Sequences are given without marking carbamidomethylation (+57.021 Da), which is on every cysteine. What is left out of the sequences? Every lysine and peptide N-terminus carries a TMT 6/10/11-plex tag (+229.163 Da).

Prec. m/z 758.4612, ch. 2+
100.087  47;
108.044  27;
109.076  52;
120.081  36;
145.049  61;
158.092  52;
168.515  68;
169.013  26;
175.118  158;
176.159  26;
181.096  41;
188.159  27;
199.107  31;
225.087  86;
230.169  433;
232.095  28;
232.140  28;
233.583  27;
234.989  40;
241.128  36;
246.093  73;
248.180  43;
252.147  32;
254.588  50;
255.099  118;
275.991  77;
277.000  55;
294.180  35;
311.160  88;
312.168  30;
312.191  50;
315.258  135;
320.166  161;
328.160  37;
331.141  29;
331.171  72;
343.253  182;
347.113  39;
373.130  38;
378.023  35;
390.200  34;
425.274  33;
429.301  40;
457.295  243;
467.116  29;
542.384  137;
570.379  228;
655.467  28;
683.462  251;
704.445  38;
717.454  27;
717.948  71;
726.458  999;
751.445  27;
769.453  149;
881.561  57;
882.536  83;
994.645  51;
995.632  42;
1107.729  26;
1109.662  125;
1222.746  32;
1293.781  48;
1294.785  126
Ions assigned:
m/z 175.118: y1 +R
m/z 343.253: b1 +L
m/z 457.295: b2 +N
m/z 570.379: b3 +I
m/z 683.462: b4 +L
m/z 881.561: b6 +PT
m/z 994.645: b7 +L
m/z 1107.729: b8 +I
m/z 158.092: y1-NH3
m/z 769.453: y7-CH4SO
m/z 882.536: y8-CH4SO
m/z 1109.662: y10-CH4SO
m/z 315.258: a1
m/z 429.301: a2
m/z 542.384: a3
m/z 655.467: a4
m/z 726.458: precursor-CH4SO(2+)
m/z 294.180: int(LPT-H2O)
m/z 312.191: int(LPT)
m/z 425.274: int(ILPT)
m/z 230.169: whole tag
Ranked matches:
  LNILPTLISM[Oxidation]R (0.99)
Matched intensity: 62%; Cleavages seen: 8 of 10; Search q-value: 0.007; Source protein: Dedicator of cytokinesis protein 8 (Dock8, Q8C147); Protein positions: 1084-1094; Observed mass: 1514.908 Da

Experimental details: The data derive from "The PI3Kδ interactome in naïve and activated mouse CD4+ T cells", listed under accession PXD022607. The sample was sourced from Mus musculus. Peptides were generated by digestion with trypsin. Measured on Q Exactive Plus (HCD).